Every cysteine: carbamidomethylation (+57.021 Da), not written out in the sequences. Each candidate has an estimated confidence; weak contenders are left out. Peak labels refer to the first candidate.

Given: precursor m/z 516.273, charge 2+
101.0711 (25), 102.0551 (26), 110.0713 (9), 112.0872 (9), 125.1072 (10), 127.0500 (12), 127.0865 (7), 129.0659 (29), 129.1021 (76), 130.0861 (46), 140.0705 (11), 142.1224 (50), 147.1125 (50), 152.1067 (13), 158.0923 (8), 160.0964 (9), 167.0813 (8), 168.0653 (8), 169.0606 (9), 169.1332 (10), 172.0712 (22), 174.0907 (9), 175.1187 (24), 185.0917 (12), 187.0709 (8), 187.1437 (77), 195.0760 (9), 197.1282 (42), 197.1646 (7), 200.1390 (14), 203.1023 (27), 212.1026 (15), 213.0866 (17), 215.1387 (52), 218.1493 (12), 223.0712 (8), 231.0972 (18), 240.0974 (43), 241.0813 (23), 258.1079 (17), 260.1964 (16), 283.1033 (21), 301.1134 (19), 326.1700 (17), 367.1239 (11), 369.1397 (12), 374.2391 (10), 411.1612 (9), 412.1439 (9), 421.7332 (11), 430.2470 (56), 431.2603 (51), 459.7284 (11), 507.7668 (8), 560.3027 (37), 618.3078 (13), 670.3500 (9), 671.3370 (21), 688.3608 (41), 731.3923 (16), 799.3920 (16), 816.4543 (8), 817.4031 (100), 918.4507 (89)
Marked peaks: 147.1125 y1+ +K, 260.1964 y2+ +I, 374.2391 y3+ +N, 431.2603 y4+ +G, 560.3027 y5+ +E, 688.3608 y6+ +Q, 817.4031 y7+ +E, 918.4507 y8+ +T, 459.7284 y8++, 215.1387 b2+ +IT, 129.1021 y1-H2O+, 130.0861 y1-NH3+, 670.3500 y6-H2O+, 671.3370 y6-NH3+, 799.3920 y7-H2O+, 197.1282 b2-H2O+, 326.1700 b3-H2O+, 187.1437 a2+, 169.0606 internal EG-H2O, 172.0712 internal GN, 187.0709 internal EG, 203.1023 internal TE-CO, 213.0866 internal TE-H2O, 231.0972 internal TE, 240.0974 internal EQ-H2O, 258.1079 internal EQ, 283.1033 internal EGN-H2O, 301.1134 internal EGN, 101.0711 Imm-Q, 102.0551 Imm-E
Candidates, best first:
#1 ITEQEGNIK [very high]
Explained intensity: 68%
Protein: 40S ribosomal protein S4 (bma-rps-4, A0A1P6C990)
Protein positions: 114-122
Protein's organism: Brugia malayi
Measured neutral mass: 1030.531 Da

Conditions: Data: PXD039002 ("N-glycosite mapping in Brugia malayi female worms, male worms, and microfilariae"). Derived from Brugia malayi. Experimental condition: material: microfilariae; time: microfilariae; treatment: PNGase F deglycosylation in 18O water; extract: total tryptic peptides (no enrichment). enzyme=trypsin. How were the spectra acquired? On Q Exactive, using HCD.